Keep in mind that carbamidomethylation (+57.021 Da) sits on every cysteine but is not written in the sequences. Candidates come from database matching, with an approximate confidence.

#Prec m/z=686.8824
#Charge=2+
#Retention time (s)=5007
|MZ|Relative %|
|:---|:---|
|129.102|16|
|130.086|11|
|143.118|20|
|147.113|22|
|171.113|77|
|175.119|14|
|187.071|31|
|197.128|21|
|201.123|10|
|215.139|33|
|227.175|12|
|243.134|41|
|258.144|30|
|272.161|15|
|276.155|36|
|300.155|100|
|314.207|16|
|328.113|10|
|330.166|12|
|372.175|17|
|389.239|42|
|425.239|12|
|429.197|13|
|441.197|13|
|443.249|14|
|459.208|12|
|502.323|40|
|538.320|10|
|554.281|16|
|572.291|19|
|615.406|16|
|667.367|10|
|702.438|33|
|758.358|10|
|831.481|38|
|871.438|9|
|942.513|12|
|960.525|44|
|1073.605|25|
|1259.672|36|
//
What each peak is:
y1-H2O 129.102
y1-NH3 130.086
a2 143.118
y1 147.113
b2 171.113
int(GE) 187.071
int(SL) 201.123
int(EL-CO) 215.139
int(LL) 227.175
int(EL) 243.134
y2-H2O 258.144
a3 272.161
y2 276.155
b3 300.155
int(SLL) 314.207
int(Q[Deamidated]SL) 330.166
int(ELE) 372.175
y3 389.239
int(GELE) 429.197
int(Q[Deamidated]SLL) 443.249
int(LEQ[Deamidated]S) 459.208
y4 502.323
y5 615.406
y6 702.438
b7 758.358
y7 831.481
b8 871.438
y8-H2O 942.513
y8 960.525
y9 1073.605
y11 1259.672
Peptide candidates:
#1 IGELEQ[Deamidated]SLLLEK, probability 0.99
Elemental formula: C61H105N13O22
Calculated monoisotopic mass: 1371.7497 Da
Error: +0.4 ppm
Matched intensity: 87%
Bond coverage: 11 of 11
From protein: CAP-Gly domain-containing linker protein 2 (CLIP2, Q9UDT6)
Observed mass: 1371.750 Da

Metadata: Organism: Homo sapiens. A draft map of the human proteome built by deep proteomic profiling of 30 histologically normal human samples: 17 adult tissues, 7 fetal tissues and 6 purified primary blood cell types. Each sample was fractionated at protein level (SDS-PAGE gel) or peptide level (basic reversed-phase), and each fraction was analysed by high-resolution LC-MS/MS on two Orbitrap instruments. Recorded for this sample: clinical group: histologically normal; time: fetal; material: brain; extract: basic reversed-phase peptide fractionation; method: basic reversed-phase fractionation, LTQ Orbitrap Elite; fraction: 06. Proteins were subjected to digestion with trypsin. The peptide ions were fragmented by HCD.